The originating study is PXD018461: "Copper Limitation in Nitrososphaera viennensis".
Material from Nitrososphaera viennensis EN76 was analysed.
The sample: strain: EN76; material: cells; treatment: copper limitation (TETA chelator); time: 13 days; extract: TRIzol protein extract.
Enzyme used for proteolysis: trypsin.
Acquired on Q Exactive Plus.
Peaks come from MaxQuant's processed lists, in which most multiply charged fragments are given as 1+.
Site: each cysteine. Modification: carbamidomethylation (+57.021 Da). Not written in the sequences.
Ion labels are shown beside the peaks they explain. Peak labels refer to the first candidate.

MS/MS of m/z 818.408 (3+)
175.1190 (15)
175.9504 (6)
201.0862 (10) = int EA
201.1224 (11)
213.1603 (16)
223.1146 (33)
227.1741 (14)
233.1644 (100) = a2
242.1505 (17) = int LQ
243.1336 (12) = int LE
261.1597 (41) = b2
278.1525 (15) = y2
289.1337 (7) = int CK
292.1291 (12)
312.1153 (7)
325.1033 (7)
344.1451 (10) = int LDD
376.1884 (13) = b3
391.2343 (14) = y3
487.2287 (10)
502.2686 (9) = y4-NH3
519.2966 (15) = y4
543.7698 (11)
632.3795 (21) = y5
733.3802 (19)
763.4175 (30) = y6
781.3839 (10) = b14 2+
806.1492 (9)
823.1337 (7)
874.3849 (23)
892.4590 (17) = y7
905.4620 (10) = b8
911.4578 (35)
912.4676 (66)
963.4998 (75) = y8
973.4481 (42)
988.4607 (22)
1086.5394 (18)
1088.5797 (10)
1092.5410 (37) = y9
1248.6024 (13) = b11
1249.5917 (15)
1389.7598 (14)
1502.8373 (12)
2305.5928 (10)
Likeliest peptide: FLDLCKGALDDLEAEMLQIMK
Certainty: almost certain
Modified residues: only the fixed ones | Chemical formula: C107H177N25O34S3 | Intensity explained: 52% | Organism: Nitrososphaera viennensis | Measured neutral mass: 2452.202 Da | Order taken from the database: F1-L2, L4-A8, L9-D11, M20-K21